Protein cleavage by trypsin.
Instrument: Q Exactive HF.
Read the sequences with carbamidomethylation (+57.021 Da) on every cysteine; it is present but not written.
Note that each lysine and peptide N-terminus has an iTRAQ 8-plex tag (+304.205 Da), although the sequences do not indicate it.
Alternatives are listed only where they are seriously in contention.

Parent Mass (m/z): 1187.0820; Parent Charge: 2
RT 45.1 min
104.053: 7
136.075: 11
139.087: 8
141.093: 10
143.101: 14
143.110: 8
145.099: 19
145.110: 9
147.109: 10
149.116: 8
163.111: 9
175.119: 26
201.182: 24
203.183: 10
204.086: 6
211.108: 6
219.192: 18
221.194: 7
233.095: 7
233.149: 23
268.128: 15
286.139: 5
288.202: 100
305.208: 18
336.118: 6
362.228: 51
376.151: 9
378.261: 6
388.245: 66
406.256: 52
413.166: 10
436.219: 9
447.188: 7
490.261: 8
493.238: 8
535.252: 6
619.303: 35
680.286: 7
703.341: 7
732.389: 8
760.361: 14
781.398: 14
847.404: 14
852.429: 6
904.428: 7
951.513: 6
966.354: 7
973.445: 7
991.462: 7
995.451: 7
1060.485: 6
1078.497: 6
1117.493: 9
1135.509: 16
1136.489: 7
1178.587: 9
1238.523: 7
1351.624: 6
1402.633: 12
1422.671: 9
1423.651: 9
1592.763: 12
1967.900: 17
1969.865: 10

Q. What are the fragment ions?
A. 175.12 [y1]; 288.20 [y2]; 490.26 [y4]; 619.30 [y5]; 995.45 [y8]; 1238.52 [y10]; 1351.62 [y11]; 1422.67 [y12]; 1592.76 [y14]; 1967.90 [y17]; 406.26 [b1]; 781.40 [b4]; 852.43 [b5]; 951.51 [b6]; 378.26 [a1]; 1178.59 [precursor-NH3²⁺]; 286.14 [int(DAV)]; 376.15 [int(PYD)]; 447.19 [int(PYDA)]; 136.08 [Y immonium]

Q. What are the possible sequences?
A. TPYDAVALNENFDESDIR (confidence 99%)

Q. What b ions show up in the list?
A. b1, b4, b5 and b6.